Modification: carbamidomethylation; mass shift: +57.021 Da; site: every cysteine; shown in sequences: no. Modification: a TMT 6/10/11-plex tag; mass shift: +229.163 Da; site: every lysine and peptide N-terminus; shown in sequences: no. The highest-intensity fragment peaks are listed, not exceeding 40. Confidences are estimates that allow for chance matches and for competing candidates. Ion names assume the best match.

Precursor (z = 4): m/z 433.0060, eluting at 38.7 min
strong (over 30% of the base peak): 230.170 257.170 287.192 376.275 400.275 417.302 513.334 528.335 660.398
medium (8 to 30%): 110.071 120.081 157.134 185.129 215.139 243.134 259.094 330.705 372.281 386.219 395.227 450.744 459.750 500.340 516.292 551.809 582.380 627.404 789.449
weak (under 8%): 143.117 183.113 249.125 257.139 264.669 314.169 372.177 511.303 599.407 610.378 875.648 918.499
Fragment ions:
y1 376.275
y2 513.334
y2^2 257.170
y3 660.398
y3^2 330.705
y4 789.449
y4^2 395.227
y5 918.499
y5^2 459.750
y6^2 516.292
y7^2 551.809
b1 287.192
b2 400.275
b3 528.335
b4 627.404
y4-H2O^2 386.219
y5-H2O^2 450.744
b3-NH3 511.303
b4-NH3 610.378
a2 372.281
a3 500.340
a4 599.407
AL-CO internal 157.134
AL internal 185.129
LE-CO internal 215.139
LE internal 243.134
EE internal 259.094
ALE internal 314.169
LEE internal 372.177
imm. H 110.071
imm. F 120.081
tag ion 230.170
Peptide call: GLQVALEEFHK
Confidence: 99%
Modifications: only the fixed ones | Chemical formula: C74[13C]8H131N17[15N]2O21 | Precursor mass error: -1.6 ppm | Matched intensity: 89% | Cleavages seen: 10 of 10 | Measured neutral mass: 1727.995 Da | Stretches of unproven order: none

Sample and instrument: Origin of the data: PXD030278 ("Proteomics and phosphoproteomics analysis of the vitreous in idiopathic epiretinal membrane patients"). Organism: Homo sapiens. Sample conditions: material: vitreous humor. Peptides were generated by digestion with trypsin. Note that the data were acquired on Orbitrap Exploris 480 with HCD fragmentation.